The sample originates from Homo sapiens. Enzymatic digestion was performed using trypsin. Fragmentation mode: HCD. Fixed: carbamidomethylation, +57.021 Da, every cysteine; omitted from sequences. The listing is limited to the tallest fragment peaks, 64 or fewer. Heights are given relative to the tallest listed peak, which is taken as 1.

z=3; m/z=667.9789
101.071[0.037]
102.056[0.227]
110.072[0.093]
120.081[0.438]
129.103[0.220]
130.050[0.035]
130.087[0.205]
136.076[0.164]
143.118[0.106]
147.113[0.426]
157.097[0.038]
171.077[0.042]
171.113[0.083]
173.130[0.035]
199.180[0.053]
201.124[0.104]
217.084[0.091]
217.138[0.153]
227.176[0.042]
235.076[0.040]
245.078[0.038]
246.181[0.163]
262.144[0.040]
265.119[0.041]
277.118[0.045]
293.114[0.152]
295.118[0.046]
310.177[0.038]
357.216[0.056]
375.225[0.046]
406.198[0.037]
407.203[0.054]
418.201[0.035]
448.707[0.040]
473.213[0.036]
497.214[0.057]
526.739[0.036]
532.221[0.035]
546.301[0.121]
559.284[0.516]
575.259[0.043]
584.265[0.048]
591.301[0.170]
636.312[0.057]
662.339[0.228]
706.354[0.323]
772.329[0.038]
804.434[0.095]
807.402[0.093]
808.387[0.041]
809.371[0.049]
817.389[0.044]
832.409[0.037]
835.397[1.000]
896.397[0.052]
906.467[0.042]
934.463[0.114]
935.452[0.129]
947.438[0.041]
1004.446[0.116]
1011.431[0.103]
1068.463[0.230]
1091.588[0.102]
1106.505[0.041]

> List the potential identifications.
RISSDFEVGDSM[Oxidation]ASEEVK - confident

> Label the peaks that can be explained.
102.056 is imm E; 120.081 is imm F; 129.103 is y1-H2O+; 130.087 is y1-NH3+; 147.113 is y1+; 157.097 is VG internal; 173.130 is IS-CO internal; 201.124 is IS internal; 217.084 is SE internal; 235.076 is SM[Oxidation] internal; 246.181 is y2+; 277.118 is FE internal; 357.216 is y3-H2O+; 375.225 is y3+; 418.201 is b7++; 448.707 is y8++; 497.214 is y9-H2O++; 559.284 is b5+; 575.259 is y11-H2O++; 584.265 is y11++; 591.301 is y5+; 662.339 is y6+; 706.354 is b6+; 807.402 is a7+; 809.371 is y7+; 817.389 is b7-H2O+; 832.409 is y8-CH4SO+; 835.397 is b7+; 896.397 is y8+; 906.467 is a8+; 934.463 is b8+; 947.438 is y9-CH4SO+; 1011.431 is y9+; 1068.463 is y10+; 1106.505 is b10+

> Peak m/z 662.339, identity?
Assignment for m/z 662.339: y6+, i.e. the last 6 residues (ASEEVK), charge 1+.

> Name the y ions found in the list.
y1, y2, y3, y5, y6, y7, y8, y9, y10 and y11.